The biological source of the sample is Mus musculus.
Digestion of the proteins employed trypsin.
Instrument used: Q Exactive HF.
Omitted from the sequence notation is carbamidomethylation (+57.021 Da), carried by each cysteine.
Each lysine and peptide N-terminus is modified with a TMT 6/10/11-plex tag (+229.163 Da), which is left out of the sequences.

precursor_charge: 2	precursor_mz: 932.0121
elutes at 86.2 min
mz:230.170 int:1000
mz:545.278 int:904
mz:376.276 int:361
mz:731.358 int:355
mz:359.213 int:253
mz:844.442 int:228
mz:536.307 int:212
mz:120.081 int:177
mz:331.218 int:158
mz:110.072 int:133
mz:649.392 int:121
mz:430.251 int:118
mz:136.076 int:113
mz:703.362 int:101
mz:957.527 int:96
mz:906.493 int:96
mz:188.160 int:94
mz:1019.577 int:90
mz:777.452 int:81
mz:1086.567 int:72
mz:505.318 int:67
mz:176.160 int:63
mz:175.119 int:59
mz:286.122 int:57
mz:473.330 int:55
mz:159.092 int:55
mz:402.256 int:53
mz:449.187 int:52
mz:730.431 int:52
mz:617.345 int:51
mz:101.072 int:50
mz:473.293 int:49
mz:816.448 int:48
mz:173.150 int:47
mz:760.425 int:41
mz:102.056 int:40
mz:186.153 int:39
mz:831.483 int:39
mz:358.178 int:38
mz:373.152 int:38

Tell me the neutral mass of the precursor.
With 1.00728 as the proton mass, (m/z − 1.00728) × 2 = 1862.010 Da.

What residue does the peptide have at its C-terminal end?
Lysine [K].

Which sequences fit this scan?
EADWILEQLCK 0.99

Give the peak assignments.
376.276 y1
536.307 y2
649.392 y3
777.452 y4
906.493 y5
1019.577 y6
359.213 b1
430.251 b2
545.278 b3
731.358 b4
844.442 b5
957.527 b6
1086.567 b7
760.425 y4-17
331.218 a1
402.256 a2
703.362 a4
816.448 a5
373.152 int ADW
101.072 immonium Q
102.056 immonium E
159.092 immonium W
230.170 tag ion